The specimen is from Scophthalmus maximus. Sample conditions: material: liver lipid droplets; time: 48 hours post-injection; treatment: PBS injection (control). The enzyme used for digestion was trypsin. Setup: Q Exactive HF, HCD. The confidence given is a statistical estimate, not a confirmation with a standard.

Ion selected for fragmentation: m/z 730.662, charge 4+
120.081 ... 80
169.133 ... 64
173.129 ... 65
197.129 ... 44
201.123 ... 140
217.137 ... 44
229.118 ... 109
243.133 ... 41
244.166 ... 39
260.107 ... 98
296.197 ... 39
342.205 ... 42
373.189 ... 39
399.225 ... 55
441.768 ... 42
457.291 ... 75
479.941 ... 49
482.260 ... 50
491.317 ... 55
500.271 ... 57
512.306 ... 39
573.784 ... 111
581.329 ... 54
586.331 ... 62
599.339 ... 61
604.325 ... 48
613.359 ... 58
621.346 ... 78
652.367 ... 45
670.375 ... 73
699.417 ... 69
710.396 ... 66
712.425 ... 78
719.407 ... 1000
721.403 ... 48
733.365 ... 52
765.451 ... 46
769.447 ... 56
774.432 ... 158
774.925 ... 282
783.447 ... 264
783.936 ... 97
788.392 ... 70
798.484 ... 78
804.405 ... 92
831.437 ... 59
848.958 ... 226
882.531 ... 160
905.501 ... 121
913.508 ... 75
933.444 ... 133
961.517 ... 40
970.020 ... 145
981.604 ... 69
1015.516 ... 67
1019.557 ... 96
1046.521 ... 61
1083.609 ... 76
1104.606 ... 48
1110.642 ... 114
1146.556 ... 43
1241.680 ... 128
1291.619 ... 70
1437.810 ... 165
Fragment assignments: y2 +PK = 244.166, y4 +GR = 457.291, y5 +E = 586.331, y6 +L = 699.417, y7 +V = 798.484, y8 +D = 913.508, y10 +GL = 1083.609, y12 +GT = 1241.680, y12 2+ = 621.346, y14 +PV = 1437.810, y14 2+ = 719.407, y14 3+ = 479.941, y16 2+ +MQ = 848.958, y17 2+ +L = 905.501, y18 2+ +E = 970.020, y19 2+ +V = 1019.557, y21 2+ +AV = 1104.606, y25 4+ = 652.367, b2 +IS = 201.123, b5 +LAD = 500.271, b6 +L = 613.359, b7 +V = 712.425, b9 +AV = 882.531, b10 +V = 981.604, b11 +E = 1110.642, y14-H2O 2+ = 710.396, y15-H2O 2+ = 774.432, y15-NH3 2+ = 774.925, y18-NH3 2+ = 961.517, b3-H2O = 296.197, b5-H2O = 482.260, b8-H2O = 765.451, a2 = 173.129, int(PV-CO) = 169.133, int(PV) = 197.129, int(DL) = 229.118, int(EL) = 243.133, int(MQ) = 260.107, int(VEL) = 342.205, int(LMQ) = 373.189, int(ADLV) = 399.225
Best candidate: ISLADLVAVVELMQPVGTGLDVLEGRPK
Probability correct: 99%
Mods: none
Chemical formula: C130H223N33O40S
Monoisotopic mass: 2918.6151 Da
Share of listed intensity explained: 72%
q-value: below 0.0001
Observed mass: 2918.619 Da